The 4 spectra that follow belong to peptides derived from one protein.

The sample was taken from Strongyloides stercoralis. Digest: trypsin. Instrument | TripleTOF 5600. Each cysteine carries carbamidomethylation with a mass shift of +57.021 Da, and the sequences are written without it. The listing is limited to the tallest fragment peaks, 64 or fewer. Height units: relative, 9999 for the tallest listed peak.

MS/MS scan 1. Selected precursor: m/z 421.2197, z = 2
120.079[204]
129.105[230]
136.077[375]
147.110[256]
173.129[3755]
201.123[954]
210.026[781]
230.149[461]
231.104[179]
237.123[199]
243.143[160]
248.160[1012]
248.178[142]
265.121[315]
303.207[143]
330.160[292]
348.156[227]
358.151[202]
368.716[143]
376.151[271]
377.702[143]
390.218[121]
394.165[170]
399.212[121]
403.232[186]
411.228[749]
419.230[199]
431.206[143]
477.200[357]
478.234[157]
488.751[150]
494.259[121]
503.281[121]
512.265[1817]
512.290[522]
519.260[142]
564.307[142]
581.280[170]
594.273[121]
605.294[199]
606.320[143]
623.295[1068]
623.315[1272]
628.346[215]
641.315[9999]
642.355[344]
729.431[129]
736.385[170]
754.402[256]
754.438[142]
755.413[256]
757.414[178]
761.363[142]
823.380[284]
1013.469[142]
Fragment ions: y1 at 147.110, y2 at 248.160, y3 at 411.228, y4 at 512.265, y5 at 641.315, y6 at 754.402, y6^2 at 377.702, b2 at 201.123, b3 at 330.160, b4 at 431.206, b5 at 594.273, y2-H2O at 230.149, y4-H2O at 494.259, y5-H2O at 623.295, y6-H2O at 736.385, a2 at 173.129, Y immonium at 136.077
Sequences that fit:
#1 SLETYTK (99%)

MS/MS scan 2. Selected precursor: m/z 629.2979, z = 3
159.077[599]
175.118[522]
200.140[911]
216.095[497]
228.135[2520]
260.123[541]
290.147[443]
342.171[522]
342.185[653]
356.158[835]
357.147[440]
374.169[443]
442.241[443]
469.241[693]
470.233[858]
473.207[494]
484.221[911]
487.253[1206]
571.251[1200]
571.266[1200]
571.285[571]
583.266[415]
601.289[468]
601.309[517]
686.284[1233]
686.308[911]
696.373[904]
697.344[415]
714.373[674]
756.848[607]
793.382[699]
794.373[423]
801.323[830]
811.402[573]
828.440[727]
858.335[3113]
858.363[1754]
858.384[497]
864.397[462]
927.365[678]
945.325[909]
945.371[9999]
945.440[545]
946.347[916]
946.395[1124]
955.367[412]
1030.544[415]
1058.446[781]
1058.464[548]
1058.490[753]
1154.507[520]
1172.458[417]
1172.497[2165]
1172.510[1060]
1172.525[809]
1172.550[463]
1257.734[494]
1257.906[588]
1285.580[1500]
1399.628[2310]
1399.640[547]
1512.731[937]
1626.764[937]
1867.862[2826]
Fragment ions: y1 at 175.118, y2 at 290.147, y4 at 484.221, y5 at 571.251, y6 at 686.284, y7 at 801.323, y8 at 858.335, y9 at 945.371, y10 at 1058.446, y11 at 1172.497, y12 at 1285.580, y13 at 1399.628, y14 at 1512.731, y14^2 at 756.848, y15 at 1626.764, y16^2 at 864.397, b2 at 159.077, b3 at 260.123, b4 at 374.169, b5 at 487.253, b6 at 601.289, b7 at 714.373, y9-H2O at 927.365, b4-H2O at 356.158, b4-NH3 at 357.147, b5-H2O at 469.241, b5-NH3 at 470.233, b7-H2O at 696.373, b7-NH3 at 697.344, b8-NH3 at 811.402, internal NI-CO at 200.140, internal NI at 228.135
Sequences that fit:
#1 TGTNININISGDDSGHDR (99%)

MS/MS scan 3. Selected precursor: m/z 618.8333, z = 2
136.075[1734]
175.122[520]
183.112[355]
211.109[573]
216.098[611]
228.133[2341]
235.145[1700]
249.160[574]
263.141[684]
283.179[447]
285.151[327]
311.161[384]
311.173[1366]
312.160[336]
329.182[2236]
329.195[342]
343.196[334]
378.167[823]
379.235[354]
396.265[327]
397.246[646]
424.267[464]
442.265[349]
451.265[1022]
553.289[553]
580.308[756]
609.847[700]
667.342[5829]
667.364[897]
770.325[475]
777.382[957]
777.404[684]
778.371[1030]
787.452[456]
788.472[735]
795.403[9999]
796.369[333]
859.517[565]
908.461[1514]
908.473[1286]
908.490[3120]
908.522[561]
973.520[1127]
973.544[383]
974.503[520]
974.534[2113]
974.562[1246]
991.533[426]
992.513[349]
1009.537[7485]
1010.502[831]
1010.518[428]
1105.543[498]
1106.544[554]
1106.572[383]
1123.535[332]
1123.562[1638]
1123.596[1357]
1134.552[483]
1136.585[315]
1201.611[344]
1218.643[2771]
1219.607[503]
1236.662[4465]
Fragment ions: y1 at 175.122, y3 at 451.265, y4 at 580.308, y5 at 667.342, y6 at 795.403, y7 at 908.490, y8 at 1009.537, y9 at 1123.562, b2 at 228.133, b3 at 329.182, b4 at 442.265, y6-H2O at 777.382, y6-NH3 at 778.371, y8-H2O at 991.533, y8-NH3 at 992.513, y9-H2O at 1105.543, y9-NH3 at 1106.544, b2-NH3 at 211.109, b3-H2O at 311.173, b3-NH3 at 312.160, b5-NH3 at 553.289, precursor at 1236.662, internal NT at 216.098, internal TLQ at 343.196, Y immonium at 136.075
Sequences that fit:
#1 INTLQSEYIR (99%)

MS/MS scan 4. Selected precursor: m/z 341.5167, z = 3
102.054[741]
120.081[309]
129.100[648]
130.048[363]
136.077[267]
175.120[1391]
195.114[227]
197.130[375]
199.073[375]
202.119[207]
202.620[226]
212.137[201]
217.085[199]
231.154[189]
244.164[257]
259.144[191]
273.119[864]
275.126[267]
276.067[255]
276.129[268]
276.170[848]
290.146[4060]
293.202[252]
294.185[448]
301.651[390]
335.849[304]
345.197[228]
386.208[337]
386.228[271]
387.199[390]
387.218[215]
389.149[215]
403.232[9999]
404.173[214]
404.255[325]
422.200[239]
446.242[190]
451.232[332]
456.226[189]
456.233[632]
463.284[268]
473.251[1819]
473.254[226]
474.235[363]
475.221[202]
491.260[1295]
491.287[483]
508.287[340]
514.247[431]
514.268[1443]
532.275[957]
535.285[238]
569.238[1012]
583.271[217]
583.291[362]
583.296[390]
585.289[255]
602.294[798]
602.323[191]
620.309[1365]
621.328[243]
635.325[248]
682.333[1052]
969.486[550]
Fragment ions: y1 at 175.120, y2 at 290.146, y3 at 403.232, y3^2 at 202.119, y4 at 532.275, b2 at 276.170, b3^2 at 202.620, b4 at 491.260, b5 at 620.309, y2-NH3 at 273.119, y3-NH3 at 386.208, y4-H2O at 514.268, b2-NH3 at 259.144, b3-NH3 at 387.199, b4-H2O at 473.251, b4-NH3 at 474.235, b5-H2O at 602.294, b5-H2O^2 at 301.651, internal SE-H2O at 199.073, internal SE at 217.085, E immonium at 102.054, F immonium at 120.081
Sequences that fit:
#1 KFQSEIDR (99%)

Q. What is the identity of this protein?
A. Major antigen (A0A0K0ES28).